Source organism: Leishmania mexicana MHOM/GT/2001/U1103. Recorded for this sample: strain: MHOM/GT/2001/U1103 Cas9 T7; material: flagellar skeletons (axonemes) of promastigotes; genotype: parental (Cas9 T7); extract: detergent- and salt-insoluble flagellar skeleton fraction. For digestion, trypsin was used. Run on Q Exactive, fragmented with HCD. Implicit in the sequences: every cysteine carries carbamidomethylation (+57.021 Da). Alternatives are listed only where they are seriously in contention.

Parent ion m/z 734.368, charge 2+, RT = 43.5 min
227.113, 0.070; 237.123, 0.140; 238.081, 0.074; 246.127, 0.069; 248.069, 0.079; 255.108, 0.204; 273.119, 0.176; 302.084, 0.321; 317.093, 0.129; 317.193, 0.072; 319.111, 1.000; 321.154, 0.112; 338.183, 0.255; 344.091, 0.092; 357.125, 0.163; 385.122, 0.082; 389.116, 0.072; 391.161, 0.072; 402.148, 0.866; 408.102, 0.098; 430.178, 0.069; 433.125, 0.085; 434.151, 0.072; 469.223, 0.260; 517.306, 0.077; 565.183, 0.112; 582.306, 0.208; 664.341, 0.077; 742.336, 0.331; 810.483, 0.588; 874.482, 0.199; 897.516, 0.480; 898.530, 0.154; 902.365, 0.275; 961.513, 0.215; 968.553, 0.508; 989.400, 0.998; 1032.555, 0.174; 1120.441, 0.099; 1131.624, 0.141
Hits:
1. GNTYASPIM[+15.9949]SIAAR | 90%
PTMs: oxidation on M9
Elemental formula: C62H102N18O21S
Theoretical neutral mass: 1466.7188 Da
From protein: Radial spoke protein 3 (LMXM_27_0520, E9AYV3)
Residues: 61-74
Taxon: Leishmania mexicana
Precursor neutral mass: 1466.721 Da
Residues whose order the peaks leave open: G1-T3, P7-I8, S10-I11, A12-R14
Ion assignments: y8-CH4SO = 810.483 | y10-CH4SO = 968.553 | y9-CH4SO = 897.516 | y9 = 961.513 | b3-H2O = 255.108 | y8 = 874.482 | b3 = 273.119 | y10 = 1032.555 | y6 = 664.341 | y5 = 517.306 | y3 = 317.193